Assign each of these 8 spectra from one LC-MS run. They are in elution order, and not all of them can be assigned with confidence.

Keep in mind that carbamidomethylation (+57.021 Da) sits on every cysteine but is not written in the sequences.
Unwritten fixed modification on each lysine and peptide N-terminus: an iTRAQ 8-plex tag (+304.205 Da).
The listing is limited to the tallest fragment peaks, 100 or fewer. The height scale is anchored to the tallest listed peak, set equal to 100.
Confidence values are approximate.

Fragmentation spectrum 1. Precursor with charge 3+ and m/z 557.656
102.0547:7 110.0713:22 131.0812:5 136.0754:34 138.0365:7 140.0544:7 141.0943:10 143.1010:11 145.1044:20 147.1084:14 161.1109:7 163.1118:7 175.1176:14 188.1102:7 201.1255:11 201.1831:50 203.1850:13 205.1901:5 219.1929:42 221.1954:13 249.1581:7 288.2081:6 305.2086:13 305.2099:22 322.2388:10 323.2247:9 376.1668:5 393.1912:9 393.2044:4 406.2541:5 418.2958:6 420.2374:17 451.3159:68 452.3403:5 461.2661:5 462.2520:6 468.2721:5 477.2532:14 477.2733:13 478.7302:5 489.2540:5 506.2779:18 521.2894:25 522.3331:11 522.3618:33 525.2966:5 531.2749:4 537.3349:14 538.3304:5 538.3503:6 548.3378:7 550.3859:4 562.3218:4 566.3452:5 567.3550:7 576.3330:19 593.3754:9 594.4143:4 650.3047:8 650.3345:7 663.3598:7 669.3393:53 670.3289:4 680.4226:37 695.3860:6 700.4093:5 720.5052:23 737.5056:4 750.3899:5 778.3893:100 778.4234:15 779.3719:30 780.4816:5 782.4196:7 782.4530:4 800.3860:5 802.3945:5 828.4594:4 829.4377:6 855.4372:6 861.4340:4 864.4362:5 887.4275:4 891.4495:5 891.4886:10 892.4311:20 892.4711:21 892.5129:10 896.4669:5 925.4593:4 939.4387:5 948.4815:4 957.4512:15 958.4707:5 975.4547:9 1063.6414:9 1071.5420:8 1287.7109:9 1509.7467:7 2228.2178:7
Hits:
1) DGVSDIVSAAK isolated at M+1 (0.99)
Mods: only the fixed ones
Bonds covered: 9 of 10
Peak labels: {"y1": 451.3159, "y2": 522.3618, "y4": 680.4226, "b1": 420.2374, "b2": 477.2532, "b3": 576.3330, "b4": 663.3598, "b5": 778.3893, "b6": 891.4886, "a3": 548.3378, "a5": 750.3899, "tag ion": 305.2099}

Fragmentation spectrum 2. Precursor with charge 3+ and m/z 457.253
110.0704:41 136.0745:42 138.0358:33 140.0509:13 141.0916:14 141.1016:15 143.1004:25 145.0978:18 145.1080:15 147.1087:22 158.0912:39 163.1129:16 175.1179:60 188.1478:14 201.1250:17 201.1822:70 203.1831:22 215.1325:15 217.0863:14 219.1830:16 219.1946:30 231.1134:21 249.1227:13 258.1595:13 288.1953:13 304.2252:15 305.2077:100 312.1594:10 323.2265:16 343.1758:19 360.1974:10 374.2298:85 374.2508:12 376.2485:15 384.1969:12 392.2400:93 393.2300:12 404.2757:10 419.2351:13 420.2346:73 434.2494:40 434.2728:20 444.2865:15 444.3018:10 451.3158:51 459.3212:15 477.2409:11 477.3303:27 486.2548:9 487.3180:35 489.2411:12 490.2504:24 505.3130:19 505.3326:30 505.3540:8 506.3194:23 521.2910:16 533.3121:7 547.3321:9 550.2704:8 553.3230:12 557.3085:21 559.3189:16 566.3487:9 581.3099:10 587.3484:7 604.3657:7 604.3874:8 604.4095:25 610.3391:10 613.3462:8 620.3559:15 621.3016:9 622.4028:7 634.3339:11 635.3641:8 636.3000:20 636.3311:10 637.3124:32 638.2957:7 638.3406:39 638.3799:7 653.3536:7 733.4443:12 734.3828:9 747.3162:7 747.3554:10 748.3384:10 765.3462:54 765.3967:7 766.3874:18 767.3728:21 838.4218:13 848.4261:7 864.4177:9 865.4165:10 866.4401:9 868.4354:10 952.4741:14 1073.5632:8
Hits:
1) SIVEFENAR isolated at M+1 (0.99)
Mods: only the fixed ones
Bonds covered: 7 of 8
Peak labels: {"y1": 175.1179, "y3": 360.1974, "y4": 489.2411, "y5": 636.3000, "y6": 765.3462, "y7": 864.4177, "b1": 392.2400, "b2": 505.3326, "b3": 604.3874, "b4": 733.4443, "y1-17": 158.0912, "y3-17": 343.1758, "y6-18": 747.3554, "y6-17": 748.3384, "b2-18": 487.3180, "a2": 477.3303, "y7 iso1": 865.4165}

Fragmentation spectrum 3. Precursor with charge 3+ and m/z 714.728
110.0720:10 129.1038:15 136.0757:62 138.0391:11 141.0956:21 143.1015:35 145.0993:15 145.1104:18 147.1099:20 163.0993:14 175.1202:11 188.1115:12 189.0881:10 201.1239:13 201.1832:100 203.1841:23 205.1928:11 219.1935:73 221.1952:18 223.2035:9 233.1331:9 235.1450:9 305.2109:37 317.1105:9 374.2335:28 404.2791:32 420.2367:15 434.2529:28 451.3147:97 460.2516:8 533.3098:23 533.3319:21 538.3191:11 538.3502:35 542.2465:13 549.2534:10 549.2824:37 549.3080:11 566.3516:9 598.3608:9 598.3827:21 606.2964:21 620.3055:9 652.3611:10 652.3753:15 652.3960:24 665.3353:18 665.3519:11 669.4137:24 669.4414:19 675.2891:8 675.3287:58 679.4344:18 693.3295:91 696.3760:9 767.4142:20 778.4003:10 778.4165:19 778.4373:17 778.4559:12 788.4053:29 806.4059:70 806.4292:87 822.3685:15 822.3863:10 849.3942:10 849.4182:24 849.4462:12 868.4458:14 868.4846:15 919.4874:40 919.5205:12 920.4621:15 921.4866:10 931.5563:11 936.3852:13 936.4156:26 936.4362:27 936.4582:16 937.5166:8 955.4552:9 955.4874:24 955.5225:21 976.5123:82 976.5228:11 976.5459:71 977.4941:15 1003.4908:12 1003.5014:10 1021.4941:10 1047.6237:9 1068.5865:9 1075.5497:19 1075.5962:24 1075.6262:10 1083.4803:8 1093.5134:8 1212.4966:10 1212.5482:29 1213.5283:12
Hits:
1) VESNDATAVSAIIDK isolated at M+1 (0.60)
2) QDGSLIGVLSTDNSK (0.05)
Another sequence also explains some of the peaks.
Peak labels, taking the likeliest candidate: {"y1": 451.3147, "y2": 566.3516, "y3": 679.4344, "b1": 404.2791, "b2": 533.3319, "b5": 849.4182, "b6": 920.4621, "b7": 1021.4941, "y2-17": 549.3080, "b7-18": 1003.5014, "tag ion": 305.2109}

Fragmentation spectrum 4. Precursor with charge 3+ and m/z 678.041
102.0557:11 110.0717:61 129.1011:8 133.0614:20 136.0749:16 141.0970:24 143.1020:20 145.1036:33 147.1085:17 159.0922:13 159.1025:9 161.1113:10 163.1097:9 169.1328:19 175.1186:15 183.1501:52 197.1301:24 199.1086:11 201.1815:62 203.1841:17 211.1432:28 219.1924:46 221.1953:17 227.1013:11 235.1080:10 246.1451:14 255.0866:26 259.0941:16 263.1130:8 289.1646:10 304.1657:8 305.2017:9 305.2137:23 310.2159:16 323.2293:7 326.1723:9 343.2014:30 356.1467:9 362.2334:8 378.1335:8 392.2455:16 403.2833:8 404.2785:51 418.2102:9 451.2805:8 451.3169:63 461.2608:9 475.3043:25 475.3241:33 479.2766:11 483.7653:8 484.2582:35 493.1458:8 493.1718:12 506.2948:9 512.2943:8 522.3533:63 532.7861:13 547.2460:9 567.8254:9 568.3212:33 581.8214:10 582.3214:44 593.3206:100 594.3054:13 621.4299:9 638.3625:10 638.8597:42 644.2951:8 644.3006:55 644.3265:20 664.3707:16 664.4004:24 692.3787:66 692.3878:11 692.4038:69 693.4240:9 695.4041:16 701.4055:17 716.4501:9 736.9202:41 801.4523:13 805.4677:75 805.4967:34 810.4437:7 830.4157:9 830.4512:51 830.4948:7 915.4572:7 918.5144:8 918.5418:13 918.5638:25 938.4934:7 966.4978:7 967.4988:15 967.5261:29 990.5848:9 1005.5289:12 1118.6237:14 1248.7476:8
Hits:
1) SSNVLIFDDDVAK isolated at M+1 (0.99)
Mods: only the fixed ones
Bonds covered: 10 of 12
Peak labels: {"y1": 451.3169, "y2": 522.3533, "y3": 621.4299, "y6": 966.4978, "y6^2": 483.7653, "b1": 392.2455, "b2": 479.2766, "b3": 593.3206, "b4": 692.3878, "b5": 805.4677, "b6": 918.5638, "b2-18": 461.2608, "a2": 451.2805, "tag ion": 305.2137, "y6 iso1": 967.4988}

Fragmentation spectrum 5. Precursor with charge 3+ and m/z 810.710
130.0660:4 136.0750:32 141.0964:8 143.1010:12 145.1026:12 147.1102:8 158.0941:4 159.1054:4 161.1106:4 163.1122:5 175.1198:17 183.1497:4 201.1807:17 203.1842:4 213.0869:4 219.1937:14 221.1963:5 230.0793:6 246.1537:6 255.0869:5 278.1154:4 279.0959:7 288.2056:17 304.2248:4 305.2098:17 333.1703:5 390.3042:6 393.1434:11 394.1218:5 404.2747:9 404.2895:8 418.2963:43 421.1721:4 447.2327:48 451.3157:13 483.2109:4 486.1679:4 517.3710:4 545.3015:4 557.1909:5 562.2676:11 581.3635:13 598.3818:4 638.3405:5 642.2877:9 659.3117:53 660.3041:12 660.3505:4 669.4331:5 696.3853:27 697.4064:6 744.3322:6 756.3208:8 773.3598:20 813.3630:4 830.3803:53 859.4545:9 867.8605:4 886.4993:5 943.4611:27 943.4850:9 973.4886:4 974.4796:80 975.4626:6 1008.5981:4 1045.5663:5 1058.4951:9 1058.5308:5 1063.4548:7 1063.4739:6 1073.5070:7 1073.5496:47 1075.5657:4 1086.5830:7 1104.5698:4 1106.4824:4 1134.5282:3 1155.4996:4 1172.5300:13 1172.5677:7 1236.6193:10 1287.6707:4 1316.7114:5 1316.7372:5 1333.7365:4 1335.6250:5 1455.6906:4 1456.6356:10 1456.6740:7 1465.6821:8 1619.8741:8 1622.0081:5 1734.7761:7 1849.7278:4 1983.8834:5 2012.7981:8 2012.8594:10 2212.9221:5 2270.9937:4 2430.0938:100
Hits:
1) IYDYDVYNDLGNPDSNAR, carrying a sodium ion in place of a proton (+21.982 Da) at an undetermined site (0.90)
Peak labels: {"y1": 175.1198, "y2": 246.1537, "y4": 447.2327, "y5": 562.2676, "y6": 659.3117, "y7": 773.3598, "y8": 830.3803, "y9": 943.4611, "y13": 1456.6356, "y15^2": 867.8605, "y16": 1849.7278, "y17": 2012.7981, "b1": 418.2963, "b2": 581.3635, "b3": 696.3853, "b4": 859.4545, "b5": 974.4796, "b6": 1073.5496, "b7": 1236.6193, "b14": 1983.8834, "y1-17": 158.0941, "y6-17": 642.2877, "y7-17": 756.3208, "y8-17": 813.3630, "y10-17": 1063.4548, "a1": 390.3042, "int(PD)": 213.0869, "int(YN)": 278.1154, "int(YD)": 279.0959, "int(YDYD)": 557.1909, "immonium Y": 136.0750}

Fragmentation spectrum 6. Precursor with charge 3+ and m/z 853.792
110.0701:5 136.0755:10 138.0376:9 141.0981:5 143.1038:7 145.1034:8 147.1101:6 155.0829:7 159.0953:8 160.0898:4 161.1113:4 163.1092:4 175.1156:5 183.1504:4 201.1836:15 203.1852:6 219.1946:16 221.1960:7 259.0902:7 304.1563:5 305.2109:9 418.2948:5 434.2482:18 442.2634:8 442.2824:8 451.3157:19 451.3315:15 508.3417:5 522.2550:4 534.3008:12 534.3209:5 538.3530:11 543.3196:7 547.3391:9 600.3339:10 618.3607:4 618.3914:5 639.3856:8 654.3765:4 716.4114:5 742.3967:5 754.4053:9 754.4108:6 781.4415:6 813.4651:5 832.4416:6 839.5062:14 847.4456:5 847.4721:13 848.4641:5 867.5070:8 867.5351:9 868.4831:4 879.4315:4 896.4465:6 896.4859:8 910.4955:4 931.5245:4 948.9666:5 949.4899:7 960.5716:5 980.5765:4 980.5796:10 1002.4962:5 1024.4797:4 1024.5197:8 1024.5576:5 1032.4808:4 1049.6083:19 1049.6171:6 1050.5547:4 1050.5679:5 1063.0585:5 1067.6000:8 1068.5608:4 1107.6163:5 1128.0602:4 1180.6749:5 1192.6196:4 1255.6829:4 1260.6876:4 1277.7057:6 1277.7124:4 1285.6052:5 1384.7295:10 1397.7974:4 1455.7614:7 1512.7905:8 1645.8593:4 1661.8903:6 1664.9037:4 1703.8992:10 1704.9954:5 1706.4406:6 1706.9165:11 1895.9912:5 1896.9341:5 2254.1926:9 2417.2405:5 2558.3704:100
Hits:
1) ELAYDQWAPIPVSGMRPPAR isolated at M+1 (0.85)
Mods: only the fixed ones
Bonds covered: 8 of 19
Protein's organism: Arachis hypogaea
Peak labels: {"y1": 175.1156, "y10^2": 534.3008, "y11": 1180.6749, "y12": 1277.7124, "y19^2": 1063.0585, "b1": 434.2482, "b2": 547.3391, "b4": 781.4415, "b6": 1024.5197, "b19^2": 1192.6196, "y10-17": 1050.5547, "y12-17": 1260.6876, "y15-17": 1645.8593, "precursor-18^3": 847.4456, "immonium Y": 136.0755, "tag ion": 305.2109}

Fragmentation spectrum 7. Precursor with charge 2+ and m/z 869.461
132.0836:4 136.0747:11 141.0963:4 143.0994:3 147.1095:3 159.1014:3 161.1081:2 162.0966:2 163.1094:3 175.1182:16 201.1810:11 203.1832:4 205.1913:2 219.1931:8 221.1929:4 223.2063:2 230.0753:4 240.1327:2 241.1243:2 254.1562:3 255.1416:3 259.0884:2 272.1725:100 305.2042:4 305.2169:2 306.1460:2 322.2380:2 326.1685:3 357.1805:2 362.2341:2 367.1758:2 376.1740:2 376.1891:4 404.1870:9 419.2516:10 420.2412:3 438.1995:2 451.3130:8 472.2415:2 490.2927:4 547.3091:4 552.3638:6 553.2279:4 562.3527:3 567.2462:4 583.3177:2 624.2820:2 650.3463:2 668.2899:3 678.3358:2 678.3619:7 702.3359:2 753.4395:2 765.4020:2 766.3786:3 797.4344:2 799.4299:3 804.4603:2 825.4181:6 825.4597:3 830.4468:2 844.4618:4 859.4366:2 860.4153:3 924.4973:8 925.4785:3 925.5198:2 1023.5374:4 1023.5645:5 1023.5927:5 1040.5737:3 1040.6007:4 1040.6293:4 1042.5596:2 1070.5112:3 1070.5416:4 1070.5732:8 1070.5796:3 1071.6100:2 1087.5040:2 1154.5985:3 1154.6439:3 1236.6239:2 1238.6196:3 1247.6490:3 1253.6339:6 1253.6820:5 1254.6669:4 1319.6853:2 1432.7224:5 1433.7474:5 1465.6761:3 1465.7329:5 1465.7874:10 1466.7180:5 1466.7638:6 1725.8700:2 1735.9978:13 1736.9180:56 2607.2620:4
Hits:
1) NAGMFVVMVPDPR isolated at M+1 (0.99)
Mods: only the fixed ones
Bonds covered: 11 of 12
Protein's organism: Arachis hypogaea
Peak labels: {"y1": 175.1182, "y2": 272.1725, "y5": 583.3177, "y11": 1247.6490, "b1": 419.2516, "b2": 490.2927, "b3": 547.3091, "b4": 678.3619, "b5": 825.4181, "b6": 924.4973, "b7": 1023.5645, "b8": 1154.5985, "b9": 1253.6820, "b11": 1465.7329, "y2-17": 255.1416, "y9-17": 1042.5596, "b9-17": 1236.6239, "precursor": 1736.9180}

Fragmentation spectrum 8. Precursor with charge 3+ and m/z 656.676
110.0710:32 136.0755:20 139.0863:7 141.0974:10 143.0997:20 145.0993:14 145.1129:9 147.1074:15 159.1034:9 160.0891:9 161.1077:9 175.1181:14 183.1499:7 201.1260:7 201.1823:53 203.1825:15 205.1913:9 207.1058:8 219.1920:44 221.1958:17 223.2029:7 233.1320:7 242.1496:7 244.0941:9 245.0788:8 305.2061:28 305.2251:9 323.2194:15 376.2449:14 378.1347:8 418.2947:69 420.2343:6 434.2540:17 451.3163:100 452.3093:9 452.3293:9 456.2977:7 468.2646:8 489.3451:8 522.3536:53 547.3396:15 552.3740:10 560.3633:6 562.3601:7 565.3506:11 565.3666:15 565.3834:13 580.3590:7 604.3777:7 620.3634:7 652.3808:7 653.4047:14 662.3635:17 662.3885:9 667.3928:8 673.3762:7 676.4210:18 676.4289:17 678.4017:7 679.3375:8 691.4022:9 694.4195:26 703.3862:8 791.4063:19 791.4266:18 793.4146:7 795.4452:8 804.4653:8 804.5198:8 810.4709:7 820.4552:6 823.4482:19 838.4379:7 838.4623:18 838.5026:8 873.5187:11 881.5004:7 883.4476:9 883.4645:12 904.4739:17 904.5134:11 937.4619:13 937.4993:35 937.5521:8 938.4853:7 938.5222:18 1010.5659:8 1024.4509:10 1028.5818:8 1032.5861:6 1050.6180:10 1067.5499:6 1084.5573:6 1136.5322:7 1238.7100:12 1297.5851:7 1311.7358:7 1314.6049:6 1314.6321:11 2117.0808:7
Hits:
1) LFEENFDDMAK isolated at M+1 (0.99)
Mods: only the fixed ones
Bonds covered: 8 of 10
Peak labels: {"y1": 451.3163, "y2": 522.3536, "y5": 883.4476, "b1": 418.2947, "b2": 565.3666, "b4": 823.4482, "b5": 937.4993, "b6": 1084.5573, "b8": 1314.6049, "b8-17": 1297.5851}

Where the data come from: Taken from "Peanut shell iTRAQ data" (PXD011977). The biological material was derived from Arachis hypogaea. Sample conditions: run type: fraction series; material: shell; extract: high-pH reversed-phase peptide fraction; itraq channels: mixed treatment conditions. Digestion enzyme: trypsin. Spectra were acquired on TripleTOF 5600.